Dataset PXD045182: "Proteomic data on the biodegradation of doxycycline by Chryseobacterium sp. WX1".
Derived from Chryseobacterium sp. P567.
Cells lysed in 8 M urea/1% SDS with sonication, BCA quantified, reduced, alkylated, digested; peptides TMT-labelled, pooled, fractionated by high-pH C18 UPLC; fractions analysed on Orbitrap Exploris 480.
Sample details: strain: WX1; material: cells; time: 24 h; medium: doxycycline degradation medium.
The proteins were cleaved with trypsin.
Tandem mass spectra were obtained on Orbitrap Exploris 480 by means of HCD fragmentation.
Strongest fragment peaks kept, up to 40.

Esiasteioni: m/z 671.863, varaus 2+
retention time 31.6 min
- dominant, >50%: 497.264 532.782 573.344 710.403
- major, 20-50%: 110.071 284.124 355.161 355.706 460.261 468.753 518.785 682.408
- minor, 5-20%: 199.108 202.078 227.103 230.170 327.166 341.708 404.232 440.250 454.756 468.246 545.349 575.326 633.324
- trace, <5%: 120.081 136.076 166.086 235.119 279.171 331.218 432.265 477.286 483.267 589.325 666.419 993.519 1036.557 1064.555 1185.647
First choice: [TMT6plex]-TELHPEGAIF [0.99]
Modifications: a TMT 6/10/11-plex tag on the N-terminus
Formula: C59[13C]4H96N13[15N]O18
Calculated monoisotopic mass: 1341.7132 Da
Cleavages seen: 9 of 9
Observed mass: 1341.711 Da
Order not fixed by the main ion series: none
Marked peaks: Imm-H 110.07, Imm-F 120.08, y_1 166.09, int PE-28 199.11, int PE 227.10, tag ion 230.17, int HP 235.12, y_2 279.17, int PEG 284.12, b_1 331.22, int PEGA 355.16, b_5^2 404.23, a_2 432.27, b_2 460.26, int PEGAI 468.25, b_6^2 468.75, b_7^2 497.26, b_8^2 532.78, a_3 545.35, b_3 573.34, b_9^2 589.33, y_6 633.32, a_4 682.41, b_4 710.40, b_7 993.52, a_8 1036.56, b_8 1064.56